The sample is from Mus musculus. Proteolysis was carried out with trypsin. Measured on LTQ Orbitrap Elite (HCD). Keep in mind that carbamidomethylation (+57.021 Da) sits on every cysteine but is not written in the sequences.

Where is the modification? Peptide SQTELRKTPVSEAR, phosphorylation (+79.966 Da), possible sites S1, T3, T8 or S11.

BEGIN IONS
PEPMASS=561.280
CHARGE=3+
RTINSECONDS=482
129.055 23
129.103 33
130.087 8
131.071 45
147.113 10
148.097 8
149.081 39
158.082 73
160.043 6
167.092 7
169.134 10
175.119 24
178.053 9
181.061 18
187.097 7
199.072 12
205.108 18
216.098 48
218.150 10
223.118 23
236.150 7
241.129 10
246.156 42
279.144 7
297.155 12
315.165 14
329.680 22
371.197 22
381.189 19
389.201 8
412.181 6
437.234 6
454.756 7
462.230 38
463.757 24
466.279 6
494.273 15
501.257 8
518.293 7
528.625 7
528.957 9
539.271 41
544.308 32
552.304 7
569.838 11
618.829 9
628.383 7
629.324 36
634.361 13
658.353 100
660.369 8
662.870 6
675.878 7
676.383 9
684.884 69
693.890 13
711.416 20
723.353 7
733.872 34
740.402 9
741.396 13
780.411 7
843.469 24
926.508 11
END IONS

y6++ at 329.680, y4 at 462.230 and y6 at 658.353: consistent with T8, not with S11. Judged by y10++ at 618.829 and b7 at 843.469, the fit is to T8 and not to T3. When tested against b2 at 216.098, y12++ at 733.872 and b7 at 843.469, the placement at T8 holds and the placement at S1 does not. The site turns out to be T8: SQTELRKT(+79.97)PVSEAR.

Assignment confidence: 0.99
Assigned peaks: y1 at 175.119, y2 at 246.156, y4 at 462.230, y6 at 658.353, y6++ at 329.680, y10++ at 618.829, y12++ at 733.872, b2 at 216.098, b7 at 843.469, y7-H3PO4 at 741.396, y7-H3PO4++ at 371.197, y10-H3PO4++ at 569.838, y11-H3PO4++ at 634.361, y12-H3PO4++ at 684.884, b2-NH3 at 199.072, b8-H3PO4 at 926.508, b8-H3PO4++ at 463.757, prec-H3PO4+++ at 528.625, prec-H3PO4+++ isotope at 528.957